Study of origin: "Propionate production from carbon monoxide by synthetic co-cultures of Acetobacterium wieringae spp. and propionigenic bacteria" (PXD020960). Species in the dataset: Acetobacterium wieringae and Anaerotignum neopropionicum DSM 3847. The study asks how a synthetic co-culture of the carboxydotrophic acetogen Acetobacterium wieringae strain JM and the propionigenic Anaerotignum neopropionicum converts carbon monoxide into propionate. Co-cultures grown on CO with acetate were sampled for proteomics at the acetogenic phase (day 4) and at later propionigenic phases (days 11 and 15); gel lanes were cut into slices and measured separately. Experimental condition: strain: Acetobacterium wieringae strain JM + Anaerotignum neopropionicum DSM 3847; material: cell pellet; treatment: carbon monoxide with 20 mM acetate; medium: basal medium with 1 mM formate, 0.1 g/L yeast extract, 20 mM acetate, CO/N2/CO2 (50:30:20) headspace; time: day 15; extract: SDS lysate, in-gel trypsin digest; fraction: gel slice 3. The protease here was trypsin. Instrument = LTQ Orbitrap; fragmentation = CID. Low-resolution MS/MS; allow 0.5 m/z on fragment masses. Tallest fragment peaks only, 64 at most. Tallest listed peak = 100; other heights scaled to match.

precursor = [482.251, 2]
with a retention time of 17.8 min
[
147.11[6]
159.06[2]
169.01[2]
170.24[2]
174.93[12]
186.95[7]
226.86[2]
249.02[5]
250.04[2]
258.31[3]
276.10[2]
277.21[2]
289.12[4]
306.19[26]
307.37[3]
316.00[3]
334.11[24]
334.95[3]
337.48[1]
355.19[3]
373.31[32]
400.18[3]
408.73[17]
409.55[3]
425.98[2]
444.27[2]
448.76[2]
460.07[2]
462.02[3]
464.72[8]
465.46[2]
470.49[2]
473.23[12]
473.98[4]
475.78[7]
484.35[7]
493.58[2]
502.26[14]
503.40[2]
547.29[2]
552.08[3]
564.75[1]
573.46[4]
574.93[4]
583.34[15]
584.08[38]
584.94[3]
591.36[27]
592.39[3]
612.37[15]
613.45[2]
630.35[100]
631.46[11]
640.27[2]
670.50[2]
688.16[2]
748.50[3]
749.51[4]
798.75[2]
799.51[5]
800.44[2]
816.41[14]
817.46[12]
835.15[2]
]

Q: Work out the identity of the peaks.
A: y(1) +K 147.11, y(3) +PE 373.31, y(4) +E 502.26, y(5) +K 630.35, y(6) +W 816.41, y(6)++ 408.73, b(2) +FW 334.11, b(4) +KE 591.36, y(3)-H2O 355.19, y(5)-H2O 612.37, a(2) 306.19, prec-H2O++ 473.23, W immonium 159.06, y(4) 13C 503.40, b(4) 13C 592.39, y(5)-H2O 13C 613.45, y(5) 13C 631.46

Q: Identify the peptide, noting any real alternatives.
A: FWKEPEK (very strong)

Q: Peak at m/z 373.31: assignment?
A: m/z: 373.31 | Ion: y(3) | Description: the last 3 residues (PEK), charge 1+

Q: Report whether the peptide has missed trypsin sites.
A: Cleavage did not occur after K3; the total is 1.

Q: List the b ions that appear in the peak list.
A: b2 and b4.